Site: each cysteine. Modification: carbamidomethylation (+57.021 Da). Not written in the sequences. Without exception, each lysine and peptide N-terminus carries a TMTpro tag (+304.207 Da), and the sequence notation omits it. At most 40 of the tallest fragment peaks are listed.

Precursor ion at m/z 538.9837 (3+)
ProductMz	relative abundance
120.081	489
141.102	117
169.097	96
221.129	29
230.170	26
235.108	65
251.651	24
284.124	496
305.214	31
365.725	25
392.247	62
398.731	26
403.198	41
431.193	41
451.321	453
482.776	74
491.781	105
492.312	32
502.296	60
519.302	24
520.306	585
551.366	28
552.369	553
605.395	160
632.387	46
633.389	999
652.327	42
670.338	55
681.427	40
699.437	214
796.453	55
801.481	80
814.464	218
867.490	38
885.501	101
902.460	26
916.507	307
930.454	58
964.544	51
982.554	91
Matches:
#1 SQLPADFTK, strong, 90%
Modified residues: only the fixed ones
Calculated monoisotopic mass: 1613.9274 Da
Mass error: +1.2 ppm
Backbone bonds with an ion: 8 of 8
Neutral mass: 1613.929 Da
Stretches of unproven order: none
Fragment annotation: 120.081 [Imm-F]; 141.102 [internal PA-CO]; 169.097 [internal PA]; 284.124 [internal PAD]; 305.214 [intact tag]; 392.247 [b(1)]; 398.731 [y(4)-H2O^2]; 431.193 [internal PADF]; 451.321 [y(1)]; 482.776 [y(6)-H2O^2]; 491.781 [y(6)^2]; 492.312 [a(2)]; 502.296 [b(2)-H2O]; 520.306 [b(2)]; 552.369 [y(2)]; 605.395 [a(3)]; 633.389 [b(3)]; 681.427 [y(3)-H2O]; 699.437 [y(3)]; 796.453 [y(4)-H2O]; 801.481 [b(5)]; 814.464 [y(4)]; 867.490 [y(5)-H2O]; 885.501 [y(5)]; 916.507 [b(6)]; 964.544 [y(6)-H2O]; 982.554 [y(6)]

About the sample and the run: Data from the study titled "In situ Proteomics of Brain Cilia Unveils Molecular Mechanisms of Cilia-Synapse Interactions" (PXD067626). Derived from Mus musculus. Conditions of this sample: extract: streptavidin-enriched biotinylated proteins; fraction: fraction 7. Enzyme used for proteolysis: trypsin. Fragmentation type: HCD.